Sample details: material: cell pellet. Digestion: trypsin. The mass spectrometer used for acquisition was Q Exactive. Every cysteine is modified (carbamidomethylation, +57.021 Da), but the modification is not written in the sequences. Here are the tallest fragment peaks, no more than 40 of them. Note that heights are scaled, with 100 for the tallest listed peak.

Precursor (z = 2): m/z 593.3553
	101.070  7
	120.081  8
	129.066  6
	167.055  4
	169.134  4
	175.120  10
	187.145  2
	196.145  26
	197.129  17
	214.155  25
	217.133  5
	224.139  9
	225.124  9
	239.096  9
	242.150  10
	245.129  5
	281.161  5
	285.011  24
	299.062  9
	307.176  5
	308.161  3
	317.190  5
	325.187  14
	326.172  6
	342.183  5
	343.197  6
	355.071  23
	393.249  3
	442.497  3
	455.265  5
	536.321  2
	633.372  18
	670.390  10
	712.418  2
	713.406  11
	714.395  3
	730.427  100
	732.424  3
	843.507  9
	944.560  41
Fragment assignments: 730.43 (y6), 944.56 (y8), 214.16 (a2), 633.37 (y5), 325.19 (b3-H2O), 713.41 (y6-NH3), 175.12 (y1), 242.15 (b2), 224.14 (b2-H2O), 225.12 (b2-NH3), 843.51 (y7), 120.08 (F immonium), 101.07 (a1), 343.20 (b3), 326.17 (b3-NH3), 317.19 (y5++), 245.13 (internal PF), 342.18 (internal PPF), 455.27 (internal LPPF), 217.13 (internal PF-CO), 536.32 (y4), 712.42 (y6-H2O)
Top candidate: QLTLPPFLTR (0.99)
PTMs: none; Elemental formula: C56H92N14O14; Monoisotopic mass: 1184.6917 Da; Matched intensity: 66%; Backbone bonds with an ion: 6 of 9; Source protein: Uncharacterized protein (HMPREF9195_01225, A0AA87TEY5); Location: 95-104; Measured neutral mass: 1184.696 Da; Termini: one end was not made by the enzyme; Stretches of unproven order: Q1-L2, F7-T9